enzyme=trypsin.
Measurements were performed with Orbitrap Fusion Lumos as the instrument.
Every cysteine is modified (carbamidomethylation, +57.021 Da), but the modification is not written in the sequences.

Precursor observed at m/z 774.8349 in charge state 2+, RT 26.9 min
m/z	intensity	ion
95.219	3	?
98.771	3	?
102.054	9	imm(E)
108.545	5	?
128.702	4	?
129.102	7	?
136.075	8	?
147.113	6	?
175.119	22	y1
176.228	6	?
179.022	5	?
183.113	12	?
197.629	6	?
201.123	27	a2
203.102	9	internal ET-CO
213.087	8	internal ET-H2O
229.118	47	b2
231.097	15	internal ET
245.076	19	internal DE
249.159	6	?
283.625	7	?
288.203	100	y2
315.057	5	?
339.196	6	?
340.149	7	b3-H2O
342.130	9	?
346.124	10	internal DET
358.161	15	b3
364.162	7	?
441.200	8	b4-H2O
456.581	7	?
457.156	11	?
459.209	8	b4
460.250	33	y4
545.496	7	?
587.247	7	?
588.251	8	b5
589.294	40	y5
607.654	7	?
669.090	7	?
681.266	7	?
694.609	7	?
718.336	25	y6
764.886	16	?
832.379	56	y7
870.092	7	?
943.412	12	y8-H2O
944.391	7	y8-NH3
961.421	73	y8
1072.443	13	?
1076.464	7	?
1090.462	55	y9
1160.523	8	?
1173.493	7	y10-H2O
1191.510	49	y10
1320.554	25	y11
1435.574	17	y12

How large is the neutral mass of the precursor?
Neutral mass = 2 × (m/z − 1.00728) = 1547.655 Da.

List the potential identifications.
LDETEENEEGDIR 99%

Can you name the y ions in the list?
y1, y2, y4, y5, y6, y7, y8, y9, y10, y11 and y12.

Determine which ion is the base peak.
m/z 288.203 is assigned as y2, that is, the last 2 residues (IR), charge 1+.

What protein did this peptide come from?
Methyltransferase (PI172_2002, A0AAD1BK34), residues 426 to 438 (shared; other genes: 11).